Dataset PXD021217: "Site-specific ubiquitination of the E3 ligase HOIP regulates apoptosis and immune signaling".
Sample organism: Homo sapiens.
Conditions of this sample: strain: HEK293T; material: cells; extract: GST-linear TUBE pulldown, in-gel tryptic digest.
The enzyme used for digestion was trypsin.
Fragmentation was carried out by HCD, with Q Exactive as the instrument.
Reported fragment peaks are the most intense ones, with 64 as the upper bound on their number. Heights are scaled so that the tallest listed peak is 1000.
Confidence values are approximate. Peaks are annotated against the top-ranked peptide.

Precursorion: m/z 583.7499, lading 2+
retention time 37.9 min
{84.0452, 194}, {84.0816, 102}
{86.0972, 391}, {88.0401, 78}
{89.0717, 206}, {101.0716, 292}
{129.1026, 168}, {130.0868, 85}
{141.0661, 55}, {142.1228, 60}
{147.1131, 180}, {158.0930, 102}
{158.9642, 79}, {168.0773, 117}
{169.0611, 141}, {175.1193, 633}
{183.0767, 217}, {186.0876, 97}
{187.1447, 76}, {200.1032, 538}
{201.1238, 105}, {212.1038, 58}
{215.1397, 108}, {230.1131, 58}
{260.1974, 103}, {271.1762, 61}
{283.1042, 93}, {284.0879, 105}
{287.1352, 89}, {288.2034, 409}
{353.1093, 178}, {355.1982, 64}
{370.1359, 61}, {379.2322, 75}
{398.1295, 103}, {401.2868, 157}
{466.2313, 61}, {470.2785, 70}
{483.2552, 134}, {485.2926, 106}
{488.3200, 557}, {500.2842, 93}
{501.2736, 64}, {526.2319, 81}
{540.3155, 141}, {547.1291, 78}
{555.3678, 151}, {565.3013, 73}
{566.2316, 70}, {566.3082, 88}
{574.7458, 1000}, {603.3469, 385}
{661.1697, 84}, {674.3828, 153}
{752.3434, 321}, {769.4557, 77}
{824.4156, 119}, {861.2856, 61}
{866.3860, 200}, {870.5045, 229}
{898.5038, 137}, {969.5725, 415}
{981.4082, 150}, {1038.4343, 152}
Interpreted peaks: immonium Q-NH3 at 84.0452, immonium L/I at 86.0972, immonium D at 88.0401, a1 at 101.0716, a2 at 158.0930, b2-H2O at 168.0773, b2-NH3 at 169.0611, y1 at 175.1193, b2 at 186.0876, internal SI at 201.1238, y2-NH3 at 271.1762, b3-H2O at 283.1042, b3-NH3 at 284.0879, y2 at 288.2034, b4-NH3 at 398.1295, y3 at 401.2868, y4 at 488.3200, b5-NH3 at 547.1291, prec-H2O 2+ at 574.7458, y5 at 603.3469, b6-H2O at 661.1697, y6 at 752.3434, b8-H2O at 861.2856, y7 at 866.3860, y8 at 981.4082, y9 at 1038.4343
Top hit: QGDNC[+45.9877]DSIIR
Estimated confidence: 90%
Organism: Homo sapiens